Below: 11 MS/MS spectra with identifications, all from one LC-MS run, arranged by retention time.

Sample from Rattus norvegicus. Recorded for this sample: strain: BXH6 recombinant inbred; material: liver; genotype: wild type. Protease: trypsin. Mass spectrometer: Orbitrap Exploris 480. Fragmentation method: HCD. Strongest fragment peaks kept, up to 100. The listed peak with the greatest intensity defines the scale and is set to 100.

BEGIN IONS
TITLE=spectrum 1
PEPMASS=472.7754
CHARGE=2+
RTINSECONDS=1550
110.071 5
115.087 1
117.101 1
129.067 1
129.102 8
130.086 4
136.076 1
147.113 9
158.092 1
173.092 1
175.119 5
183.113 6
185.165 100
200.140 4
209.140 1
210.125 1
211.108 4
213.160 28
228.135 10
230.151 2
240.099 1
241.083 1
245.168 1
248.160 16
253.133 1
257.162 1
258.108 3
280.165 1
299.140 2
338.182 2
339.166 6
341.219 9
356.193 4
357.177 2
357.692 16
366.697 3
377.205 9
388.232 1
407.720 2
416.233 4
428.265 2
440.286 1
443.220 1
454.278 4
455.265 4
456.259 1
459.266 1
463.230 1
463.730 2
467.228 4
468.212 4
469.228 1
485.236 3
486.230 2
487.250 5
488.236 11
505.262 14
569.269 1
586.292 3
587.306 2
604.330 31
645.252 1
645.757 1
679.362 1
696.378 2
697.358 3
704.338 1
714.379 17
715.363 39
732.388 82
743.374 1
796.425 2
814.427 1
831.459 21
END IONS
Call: LVQVQETK [99%]
Calculated mass: 943.5338 Da
Precursor mass error: +2.5 ppm
Ion assignments:
129.10  y1-H2O
130.09  y1-NH3
147.11  y1
185.17  a2
200.14  VQ-CO internal
213.16  b2
228.14  VQ internal
230.15  y2-H2O
240.10  QE-H2O internal
248.16  y2
253.13  y4^2
258.11  QE internal
339.17  VQE-H2O internal
341.22  b3
356.19  QVQ internal
357.18  VQE internal
357.69  y6-H2O^2
366.70  y6^2
377.21  y3
407.72  y7-NH3^2
416.23  y7^2
440.29  b4
455.27  VQVQ internal
485.24  QVQE internal
487.25  y4-H2O
488.24  y4-NH3
505.26  y4
587.31  y5-NH3
604.33  y5
714.38  y6-H2O
715.36  y6-NH3
732.39  y6
814.43  y7-NH3
831.46  y7

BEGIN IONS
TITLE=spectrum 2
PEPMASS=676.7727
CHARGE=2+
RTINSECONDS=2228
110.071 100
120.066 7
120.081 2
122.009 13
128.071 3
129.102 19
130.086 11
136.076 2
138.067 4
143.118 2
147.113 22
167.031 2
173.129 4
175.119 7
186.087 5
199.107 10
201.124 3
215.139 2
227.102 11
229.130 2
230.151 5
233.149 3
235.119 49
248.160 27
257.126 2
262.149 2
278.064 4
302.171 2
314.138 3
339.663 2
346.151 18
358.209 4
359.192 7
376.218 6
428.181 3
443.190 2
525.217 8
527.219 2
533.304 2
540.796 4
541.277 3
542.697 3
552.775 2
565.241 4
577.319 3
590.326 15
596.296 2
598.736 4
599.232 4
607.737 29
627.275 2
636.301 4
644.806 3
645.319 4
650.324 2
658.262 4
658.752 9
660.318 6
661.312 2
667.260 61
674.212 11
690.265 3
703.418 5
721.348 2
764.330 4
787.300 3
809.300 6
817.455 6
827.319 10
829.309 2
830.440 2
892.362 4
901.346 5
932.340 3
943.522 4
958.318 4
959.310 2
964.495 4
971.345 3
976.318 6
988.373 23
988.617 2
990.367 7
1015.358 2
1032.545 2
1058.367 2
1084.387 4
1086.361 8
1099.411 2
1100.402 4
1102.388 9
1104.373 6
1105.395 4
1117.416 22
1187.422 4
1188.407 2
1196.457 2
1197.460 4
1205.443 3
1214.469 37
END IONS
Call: HPESNLC[Methylthio]C[Methylthio]QTK picked at isotope +1 [90%]
Calculated mass: 1350.5189 Da
Ion assignments:
110.07  immonium H
129.10  y1-H2O
130.09  y1-NH3
147.11  y1
199.11  PE-CO internal
227.10  PE internal
230.15  y2-H2O
235.12  b2
248.16  y2
278.06  C[Methylthio]Q internal
339.66  b6^2
346.15  b3-H2O
358.21  y3-H2O
359.19  y3-NH3
376.22  y3
428.18  PESN internal
525.22  y4
565.24  b5
598.74  y10-H2O^2
607.74  y10^2
667.26  precursor-H2O^2
674.21  y5
787.30  y6
809.30  b7-H2O
827.32  b7
901.35  y7
971.35  y8-NH3
976.32  b8
988.37  y8
1086.36  b9-H2O
1099.41  y9-H2O
1104.37  b9
1117.42  y9
1187.42  b10-H2O
1188.41  b10-NH3
1196.46  y10-H2O
1197.46  y10-H2O M+1
1214.47  y10

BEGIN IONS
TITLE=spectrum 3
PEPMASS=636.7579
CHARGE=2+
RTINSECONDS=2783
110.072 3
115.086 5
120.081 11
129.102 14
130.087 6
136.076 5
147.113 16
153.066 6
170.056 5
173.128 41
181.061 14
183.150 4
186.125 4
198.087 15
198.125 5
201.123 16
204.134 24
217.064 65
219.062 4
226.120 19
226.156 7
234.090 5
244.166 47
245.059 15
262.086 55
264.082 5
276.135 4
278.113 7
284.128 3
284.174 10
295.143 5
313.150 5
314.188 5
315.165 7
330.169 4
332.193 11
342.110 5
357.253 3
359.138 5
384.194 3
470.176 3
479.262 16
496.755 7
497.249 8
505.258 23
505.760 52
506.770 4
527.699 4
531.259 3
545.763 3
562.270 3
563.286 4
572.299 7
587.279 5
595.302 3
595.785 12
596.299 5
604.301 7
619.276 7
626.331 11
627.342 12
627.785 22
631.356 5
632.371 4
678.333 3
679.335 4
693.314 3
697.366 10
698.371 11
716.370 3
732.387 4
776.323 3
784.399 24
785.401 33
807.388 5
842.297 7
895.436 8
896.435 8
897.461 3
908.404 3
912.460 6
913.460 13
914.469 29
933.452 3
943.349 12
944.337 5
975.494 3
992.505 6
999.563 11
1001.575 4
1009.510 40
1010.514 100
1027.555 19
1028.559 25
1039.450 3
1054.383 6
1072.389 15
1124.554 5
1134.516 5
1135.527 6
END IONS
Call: SLETC[Methylthio]MYDHK [90%]
Calculated mass: 1271.4985 Da
Precursor mass error: +2.2 ppm
Ion assignments:
110.07  immonium H
129.10  y1-H2O
130.09  y1-NH3
136.08  immonium Y
147.11  y1
173.13  a2
201.12  b2
284.17  y2
330.17  b3
527.70  y8-H2O^2
562.27  y4
693.31  y5
842.30  y6
943.35  y7
1054.38  y8-H2O
1072.39  y8
Apparently also in the isolation window: M[Oxidation]NPQSAFFQGK, 2+, precursor 635.80. Ions: y2 204.13, b2 262.09, y3 332.19, b3 359.14, y4 479.26, y5 626.33, y6 697.37, y7 784.40, y8 912.46, y9 1009.51

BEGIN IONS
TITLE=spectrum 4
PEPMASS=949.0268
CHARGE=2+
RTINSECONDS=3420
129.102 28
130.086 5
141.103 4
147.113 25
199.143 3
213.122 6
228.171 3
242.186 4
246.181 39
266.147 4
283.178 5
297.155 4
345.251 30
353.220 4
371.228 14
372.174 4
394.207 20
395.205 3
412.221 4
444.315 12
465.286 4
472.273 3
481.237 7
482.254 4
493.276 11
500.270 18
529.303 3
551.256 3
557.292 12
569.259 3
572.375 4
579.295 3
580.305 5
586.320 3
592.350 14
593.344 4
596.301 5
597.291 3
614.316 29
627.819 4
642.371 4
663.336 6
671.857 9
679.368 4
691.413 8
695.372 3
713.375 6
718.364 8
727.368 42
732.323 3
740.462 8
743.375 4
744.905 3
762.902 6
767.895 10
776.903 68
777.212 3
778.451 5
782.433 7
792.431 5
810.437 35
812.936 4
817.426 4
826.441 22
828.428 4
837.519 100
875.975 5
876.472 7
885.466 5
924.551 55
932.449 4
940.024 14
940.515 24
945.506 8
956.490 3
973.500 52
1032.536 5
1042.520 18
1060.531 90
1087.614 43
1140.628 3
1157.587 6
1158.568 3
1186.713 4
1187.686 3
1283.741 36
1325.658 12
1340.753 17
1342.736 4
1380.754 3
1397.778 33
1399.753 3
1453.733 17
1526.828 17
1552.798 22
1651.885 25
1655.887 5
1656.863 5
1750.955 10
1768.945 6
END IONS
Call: KLEEGGPVYSPPAQVVVK [99%]
Calculated mass: 1896.0357 Da
Precursor mass error: +1.8 ppm
Source protein: Mitochondrial proton/calcium exchanger protein (Letm1, Q5XIN6)
Ion assignments:
129.10  y1-H2O
130.09  y1-NH3
147.11  y1
199.14  VV internal
228.17  y2-H2O
242.19  b2
246.18  y2
266.15  PPA internal
297.16  PAQ internal
345.25  y3
353.22  b3-H2O
371.23  b3
372.17  LEE internal
394.21  PPAQ internal
444.32  y4
472.27  a4
482.25  b4-H2O
493.28  PPAQV internal
500.27  b4
557.29  b5
572.38  y5
579.30  b11^2
586.32  a6
596.30  b6-H2O
597.29  b6-NH3
614.32  b6
627.82  b12^2
642.37  y12^2
663.34  b13^2
718.36  b14-H2O^2
727.37  b14^2
740.46  y7
767.90  b15-H2O^2
776.90  b15^2
792.43  b8-H2O
810.44  b8
817.43  b16-H2O^2
826.44  b16^2
828.43  y16^2
837.52  y8
875.98  b17^2
876.47  y17-NH3^2
924.55  y9
940.02  precursor-H2O^2
940.52  precursor-NH3^2
945.51  a9
973.50  b9
1032.54  a10
1042.52  b10-H2O
1060.53  b10
1087.61  y10
1157.59  b11
1283.74  y12
1325.66  b13
1340.75  y13
1380.75  y14-NH3
1397.78  y14
1453.73  b14
1526.83  y15
1552.80  b15
1651.89  b16
1655.89  y16
1750.96  b17
1768.95  y17

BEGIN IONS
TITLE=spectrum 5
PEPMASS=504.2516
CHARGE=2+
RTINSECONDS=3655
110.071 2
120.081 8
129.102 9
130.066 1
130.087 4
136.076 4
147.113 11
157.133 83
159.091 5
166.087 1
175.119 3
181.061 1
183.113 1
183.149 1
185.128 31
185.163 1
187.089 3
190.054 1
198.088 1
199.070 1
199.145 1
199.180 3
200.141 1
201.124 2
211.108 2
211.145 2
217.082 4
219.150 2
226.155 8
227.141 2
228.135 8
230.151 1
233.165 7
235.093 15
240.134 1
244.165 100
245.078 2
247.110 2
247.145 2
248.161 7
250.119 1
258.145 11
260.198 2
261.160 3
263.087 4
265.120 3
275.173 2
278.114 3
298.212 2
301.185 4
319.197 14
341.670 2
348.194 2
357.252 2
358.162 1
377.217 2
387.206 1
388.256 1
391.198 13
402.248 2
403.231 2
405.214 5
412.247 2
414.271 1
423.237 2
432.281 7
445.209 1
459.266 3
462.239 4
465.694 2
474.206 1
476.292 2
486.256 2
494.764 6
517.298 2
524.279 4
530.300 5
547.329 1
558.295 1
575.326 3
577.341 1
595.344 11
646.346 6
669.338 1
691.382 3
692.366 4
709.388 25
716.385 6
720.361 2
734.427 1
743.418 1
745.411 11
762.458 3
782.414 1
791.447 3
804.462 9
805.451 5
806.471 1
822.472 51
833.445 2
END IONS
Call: C[Methylthio]LVEELQK [90%]
Calculated mass: 1006.4827 Da
Precursor mass error: +5.9 ppm
Ion assignments:
129.10  y1-H2O
130.09  y1-NH3
147.11  y1
235.09  a2
245.08  b2-H2O
258.15  y2-NH3
263.09  b2
275.17  y2
388.26  y3
517.30  y4
646.35  y5
745.41  y6

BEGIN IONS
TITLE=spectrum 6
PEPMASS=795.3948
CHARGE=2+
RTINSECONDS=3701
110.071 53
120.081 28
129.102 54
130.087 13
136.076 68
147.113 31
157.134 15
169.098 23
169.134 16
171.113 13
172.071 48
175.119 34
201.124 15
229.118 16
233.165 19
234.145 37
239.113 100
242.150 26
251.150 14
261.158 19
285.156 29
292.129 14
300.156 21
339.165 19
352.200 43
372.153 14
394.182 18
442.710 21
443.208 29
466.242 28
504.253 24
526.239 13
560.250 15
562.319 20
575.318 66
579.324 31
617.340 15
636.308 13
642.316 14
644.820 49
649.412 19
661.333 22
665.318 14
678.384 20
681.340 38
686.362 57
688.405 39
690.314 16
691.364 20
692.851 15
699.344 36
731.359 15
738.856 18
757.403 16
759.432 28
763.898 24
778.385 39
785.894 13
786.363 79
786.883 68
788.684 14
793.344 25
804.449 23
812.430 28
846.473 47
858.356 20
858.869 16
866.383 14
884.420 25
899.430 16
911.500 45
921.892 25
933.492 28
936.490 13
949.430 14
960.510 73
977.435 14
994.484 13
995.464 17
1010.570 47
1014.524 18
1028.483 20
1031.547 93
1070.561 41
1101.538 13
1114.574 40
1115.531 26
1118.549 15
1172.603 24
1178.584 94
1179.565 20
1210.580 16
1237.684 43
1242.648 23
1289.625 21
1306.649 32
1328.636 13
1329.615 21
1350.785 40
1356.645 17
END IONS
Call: LDYQHEIESLQSK [99%]
Calculated mass: 1588.7733 Da
Precursor mass error: +1.1 ppm
Ion assignments:
110.07  immonium H
129.10  y1-H2O
130.09  y1-NH3
136.08  immonium Y
147.11  y1
201.12  a2
229.12  b2
234.15  y2
562.32  y5
681.34  y11^2
691.36  y6
738.86  y12^2
786.88  precursor-NH3^2
804.45  y7
899.43  b7
933.49  y8
1028.48  b8
1070.56  y9
1210.58  b10-H2O
1356.65  b11

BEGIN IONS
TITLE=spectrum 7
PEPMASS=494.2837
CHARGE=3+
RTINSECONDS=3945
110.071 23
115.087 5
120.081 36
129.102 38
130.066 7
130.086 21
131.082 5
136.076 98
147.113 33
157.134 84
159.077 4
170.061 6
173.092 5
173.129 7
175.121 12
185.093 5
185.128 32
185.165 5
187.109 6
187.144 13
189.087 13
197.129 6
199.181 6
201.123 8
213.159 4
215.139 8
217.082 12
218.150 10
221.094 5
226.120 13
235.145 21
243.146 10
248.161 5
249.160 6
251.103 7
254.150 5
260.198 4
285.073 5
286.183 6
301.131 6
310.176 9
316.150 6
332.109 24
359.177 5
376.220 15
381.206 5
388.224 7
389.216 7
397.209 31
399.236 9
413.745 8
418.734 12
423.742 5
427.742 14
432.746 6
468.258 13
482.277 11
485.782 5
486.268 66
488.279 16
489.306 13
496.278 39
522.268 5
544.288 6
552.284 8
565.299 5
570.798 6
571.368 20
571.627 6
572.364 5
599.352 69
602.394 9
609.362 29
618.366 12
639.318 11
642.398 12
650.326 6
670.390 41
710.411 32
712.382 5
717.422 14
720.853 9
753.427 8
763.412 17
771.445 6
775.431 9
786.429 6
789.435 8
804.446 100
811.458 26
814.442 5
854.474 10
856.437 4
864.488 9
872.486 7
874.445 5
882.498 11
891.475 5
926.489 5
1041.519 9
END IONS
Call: RLESIATTLVSYK [99%]
Calculated mass: 1479.8297 Da
Precursor mass error: -0.3 ppm
Source protein: Ankyrin repeat and FYVE domain containing 1 (Ankfy1, A0A8I5Y6Q8)
Ion assignments:
129.10  y1-H2O
130.09  y1-NH3
136.08  immonium Y
147.11  y1
157.13  IA-CO internal
173.09  AT internal
173.13  SI-CO internal
185.13  IA internal
185.17  LV-CO internal
187.11  VS internal
187.14  TL-CO internal
189.09  ES-CO internal
197.13  TL-H2O internal
201.12  SI internal
213.16  LV internal
215.14  TL internal
217.08  ES internal
251.10  SY internal
310.18  y2
397.21  y3
399.24  b3
427.74  b8-H2O^2
432.75  y8-H2O^2
468.26  b4-H2O
486.27  b4
488.28  precursor-H2O^3
496.28  y4
599.35  b5
609.36  y5
642.40  a6
670.39  b6
710.41  y6
753.43  b7-H2O
771.45  b7
811.46  y7
854.47  b8-H2O
864.49  y8-H2O
872.49  b8
882.50  y8

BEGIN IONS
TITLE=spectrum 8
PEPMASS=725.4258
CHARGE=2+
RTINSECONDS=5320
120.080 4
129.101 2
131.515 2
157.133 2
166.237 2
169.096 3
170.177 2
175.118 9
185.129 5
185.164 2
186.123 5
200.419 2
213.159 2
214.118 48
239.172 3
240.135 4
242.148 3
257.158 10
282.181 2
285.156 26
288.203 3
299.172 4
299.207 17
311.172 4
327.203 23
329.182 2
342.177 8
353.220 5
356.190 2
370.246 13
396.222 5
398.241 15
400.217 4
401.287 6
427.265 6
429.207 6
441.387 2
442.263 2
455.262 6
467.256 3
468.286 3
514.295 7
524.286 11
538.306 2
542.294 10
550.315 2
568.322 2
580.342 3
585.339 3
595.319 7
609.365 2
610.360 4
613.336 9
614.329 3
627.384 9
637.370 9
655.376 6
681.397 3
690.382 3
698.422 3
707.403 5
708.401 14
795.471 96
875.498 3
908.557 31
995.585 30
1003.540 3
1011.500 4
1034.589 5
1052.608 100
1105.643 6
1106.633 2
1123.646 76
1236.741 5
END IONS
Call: GGVIAGSLAPPELIR [99%]
Calculated mass: 1448.8351 Da
Precursor mass error: +1.3 ppm
Source protein: Medium-chain acyl-CoA ligase ACSF2, mitochondrial (Acsf2, Q499N5)
Ion assignments:
157.13  IA-CO internal
169.10  AP internal
175.12  y1
185.13  IA internal
185.16  VI-CO internal
186.12  a3
213.16  VI internal
214.12  b3
242.15  IAG internal
282.18  LAP internal
288.20  y2
299.21  a4
327.20  b4
329.18  IAGS internal
370.25  a5
398.24  b5
401.29  y3
427.27  a6
455.26  b6
514.30  a7
524.29  b7-H2O
542.29  b7
609.37  y5-H2O
610.36  y5-NH3
627.38  y5
637.37  b8-H2O
655.38  b8
707.40  y6-NH3
708.40  b9-H2O
795.47  y7
908.56  y8
995.59  y9
1034.59  y10-H2O
1052.61  y10
1105.64  y11-H2O
1123.65  y11
1236.74  y12

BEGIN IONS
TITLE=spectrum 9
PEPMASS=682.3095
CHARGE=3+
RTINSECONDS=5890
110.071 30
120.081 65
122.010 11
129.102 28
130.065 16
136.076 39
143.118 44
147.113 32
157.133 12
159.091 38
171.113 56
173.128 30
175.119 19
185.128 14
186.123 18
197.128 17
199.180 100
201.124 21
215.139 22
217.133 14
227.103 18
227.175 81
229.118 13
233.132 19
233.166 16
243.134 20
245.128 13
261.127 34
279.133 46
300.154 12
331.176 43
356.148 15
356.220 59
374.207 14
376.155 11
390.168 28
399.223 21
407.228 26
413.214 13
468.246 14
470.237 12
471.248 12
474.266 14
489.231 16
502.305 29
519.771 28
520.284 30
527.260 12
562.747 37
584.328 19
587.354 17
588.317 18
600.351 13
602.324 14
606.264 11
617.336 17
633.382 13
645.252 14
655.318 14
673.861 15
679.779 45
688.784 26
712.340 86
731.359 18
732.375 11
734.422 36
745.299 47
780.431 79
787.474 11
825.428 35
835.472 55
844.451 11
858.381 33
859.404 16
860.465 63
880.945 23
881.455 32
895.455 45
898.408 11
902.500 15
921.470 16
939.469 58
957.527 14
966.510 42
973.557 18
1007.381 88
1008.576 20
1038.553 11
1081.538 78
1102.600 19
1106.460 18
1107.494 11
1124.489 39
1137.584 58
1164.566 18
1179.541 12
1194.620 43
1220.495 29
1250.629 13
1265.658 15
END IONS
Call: HFIEQGINVC[Methylthio]LC[Methylthio]QSYAK [99%]
Calculated mass: 2043.9039 Da
Precursor mass error: +1.4 ppm
Ion assignments:
110.07  immonium H
120.08  immonium F
129.10  y1-H2O
136.08  immonium Y
147.11  y1
201.12  y2-NH3
413.21  b7^2
468.25  y4
470.24  b8^2
519.77  b9^2
527.26  b4
655.32  b5
712.34  b6
745.30  y6
825.43  b7
858.38  y7
939.47  b8
1007.38  y8
1106.46  y9
1220.50  y10

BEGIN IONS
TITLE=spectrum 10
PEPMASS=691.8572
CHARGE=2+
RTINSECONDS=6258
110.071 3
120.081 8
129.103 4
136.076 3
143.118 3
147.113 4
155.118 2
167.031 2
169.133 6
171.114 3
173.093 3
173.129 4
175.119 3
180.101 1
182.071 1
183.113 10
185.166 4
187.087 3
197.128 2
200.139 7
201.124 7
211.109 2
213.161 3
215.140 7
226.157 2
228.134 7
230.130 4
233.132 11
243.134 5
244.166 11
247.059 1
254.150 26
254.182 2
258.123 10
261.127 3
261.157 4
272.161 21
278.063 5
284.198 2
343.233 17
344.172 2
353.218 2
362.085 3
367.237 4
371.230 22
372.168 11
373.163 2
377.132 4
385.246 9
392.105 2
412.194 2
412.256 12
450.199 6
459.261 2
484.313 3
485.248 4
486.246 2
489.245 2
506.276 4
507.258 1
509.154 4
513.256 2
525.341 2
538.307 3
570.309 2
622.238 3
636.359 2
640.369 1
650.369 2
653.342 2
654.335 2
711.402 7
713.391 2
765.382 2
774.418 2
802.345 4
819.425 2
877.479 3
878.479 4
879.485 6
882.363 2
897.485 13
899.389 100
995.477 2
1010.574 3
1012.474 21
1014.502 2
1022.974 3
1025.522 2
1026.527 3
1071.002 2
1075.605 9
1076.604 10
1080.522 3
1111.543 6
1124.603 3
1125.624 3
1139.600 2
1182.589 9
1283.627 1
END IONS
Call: VTAVIPC[Methylthio]FPYAR [99%]
Calculated mass: 1381.6886 Da
Precursor mass error: +8.1 ppm
Ion assignments:
120.08  immonium F
136.08  immonium Y
143.12  AV-CO internal
171.11  AV internal
173.09  TA internal
173.13  a2
175.12  y1
183.11  b2-H2O
185.17  VI-CO internal
201.12  b2
213.16  VI internal
244.17  a3
247.06  PC[Methylthio] internal
254.15  b3-H2O
272.16  b3
284.20  AVI internal
343.23  a4
353.22  b4-H2O
371.23  b4
385.25  TAVI internal
450.20  y7^2
484.31  b5
489.25  y4-NH3
506.28  y4
653.34  y5
802.35  y6
882.36  y7-NH3
899.39  y7
1012.47  y8
1111.54  y9
1182.59  y10
1283.63  y11

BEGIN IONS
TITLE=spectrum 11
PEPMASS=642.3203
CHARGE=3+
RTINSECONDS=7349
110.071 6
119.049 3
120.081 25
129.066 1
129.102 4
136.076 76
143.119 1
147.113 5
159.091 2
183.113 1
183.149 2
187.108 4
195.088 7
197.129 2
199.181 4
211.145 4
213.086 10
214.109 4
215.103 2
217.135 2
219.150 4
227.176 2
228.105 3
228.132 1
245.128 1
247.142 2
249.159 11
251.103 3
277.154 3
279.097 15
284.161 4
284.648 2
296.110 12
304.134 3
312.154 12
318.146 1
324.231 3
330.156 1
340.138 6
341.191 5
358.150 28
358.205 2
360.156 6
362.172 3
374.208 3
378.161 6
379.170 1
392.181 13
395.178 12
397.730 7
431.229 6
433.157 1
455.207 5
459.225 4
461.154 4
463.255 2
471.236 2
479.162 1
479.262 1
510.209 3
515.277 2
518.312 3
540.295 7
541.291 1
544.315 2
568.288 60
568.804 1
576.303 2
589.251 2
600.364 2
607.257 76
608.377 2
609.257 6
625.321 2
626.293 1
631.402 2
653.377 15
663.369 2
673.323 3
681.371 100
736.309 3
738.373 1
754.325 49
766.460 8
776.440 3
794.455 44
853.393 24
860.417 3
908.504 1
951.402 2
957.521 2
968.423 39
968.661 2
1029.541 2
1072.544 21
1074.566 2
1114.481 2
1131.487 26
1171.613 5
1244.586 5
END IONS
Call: HGYPLILYDVFPDVC[Methylthio]K [99%]
Calculated mass: 1923.9263 Da
Precursor mass error: +6.6 ppm
Source protein: 3-hydroxyisobutyrate dehydrogenase, mitochondrial (Hibadh, P29266)
Ion assignments:
110.07  immonium H
120.08  immonium F
129.10  y1-H2O
136.08  immonium Y
147.11  y1
183.15  PL-CO internal
187.11  DV-CO internal
195.09  b2
199.18  LI-CO internal
211.15  PL internal
213.09  PD internal
215.10  DV internal
217.14  FP-CO internal
219.15  VF-CO internal
227.18  LI internal
228.11  b4^2
245.13  FP internal
247.14  VF internal
249.16  LY-CO internal
251.10  YD-CO internal
277.15  LY internal
279.10  YD internal
284.65  b5^2
296.11  y2
304.13  y5^2
312.15  PDV internal
318.15  GYP internal
324.23  PLI internal
330.16  a3
340.14  b3-H2O
341.19  b6^2
358.15  b3
360.16  FPD internal
362.17  DVF internal
374.21  YPL internal
392.18  LYD internal
395.18  y3
397.73  b7^2
431.23  GYPL internal
455.21  b4
459.23  DVFP internal
461.15  PDVC[Methylthio] internal
479.26  b8^2
510.21  y4
540.30  a5
568.29  b5
589.25  y5-H2O
607.26  y5
653.38  a6
663.37  b6-H2O
681.37  b6
736.31  y6-H2O
754.33  y6
766.46  a7
776.44  b7-H2O
794.46  b7
853.39  y7
951.40  y8-NH3
957.52  b8
968.42  y8
1072.54  b9
1131.49  y9
1171.61  b10